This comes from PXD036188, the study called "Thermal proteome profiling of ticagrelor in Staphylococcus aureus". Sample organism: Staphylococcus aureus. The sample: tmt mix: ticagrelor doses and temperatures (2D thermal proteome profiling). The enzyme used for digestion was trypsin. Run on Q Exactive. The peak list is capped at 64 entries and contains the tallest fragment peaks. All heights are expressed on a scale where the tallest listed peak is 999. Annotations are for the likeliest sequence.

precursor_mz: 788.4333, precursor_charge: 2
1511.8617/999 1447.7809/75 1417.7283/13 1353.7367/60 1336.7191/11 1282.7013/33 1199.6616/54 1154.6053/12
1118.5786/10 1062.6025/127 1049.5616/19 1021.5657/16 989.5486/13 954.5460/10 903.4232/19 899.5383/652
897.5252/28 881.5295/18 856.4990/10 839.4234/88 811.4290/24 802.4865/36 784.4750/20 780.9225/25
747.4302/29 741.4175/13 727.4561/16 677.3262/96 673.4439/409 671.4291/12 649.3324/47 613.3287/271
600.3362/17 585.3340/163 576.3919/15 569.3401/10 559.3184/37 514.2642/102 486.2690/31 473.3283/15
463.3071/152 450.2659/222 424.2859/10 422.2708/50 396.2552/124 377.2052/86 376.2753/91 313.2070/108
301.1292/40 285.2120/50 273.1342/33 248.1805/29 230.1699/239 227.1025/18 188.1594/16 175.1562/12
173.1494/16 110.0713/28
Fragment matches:
376.2753  y1 +K(tmt)
463.3071  y2 +S
576.3919  y3 +I
673.4439  y4 +P
802.4865  y5 +E
899.5383  y6 +P
1062.6025  y7 +Y
1199.6616  y8 +H
600.3362  y8^2
377.2052  b1 +(tmt)-M(ox)
514.2642  b2 +H
677.3262  b3 +Y
903.4232  b5 +PE
784.4750  y5-18
881.5295  y6-18
450.2659  b2-64
613.3287  b3-64
839.4234  b5-64
1049.5616  b7-64
486.2690  a2
649.3324  a3
227.1025  internal-PE
273.1342  internal-HY-28
301.1292  internal-HY
110.0713  imm H
230.1699  intact tag
Interpretation: (tmt)-M(ox)HYPEPISK(tmt) - very strong
PTMs: a TMT 6/10/11-plex tag on the N-terminus, oxidation on M1 and a TMT 6/10/11-plex tag on K9
Monoisotopic mass: 1574.8532 Da
Precursor error: -0.8 ppm
Intensity explained: 59%
Protein's organism: Staphylococcus aureus
Precursor neutral mass: 1574.852 Da
Residues the ladder does not order: none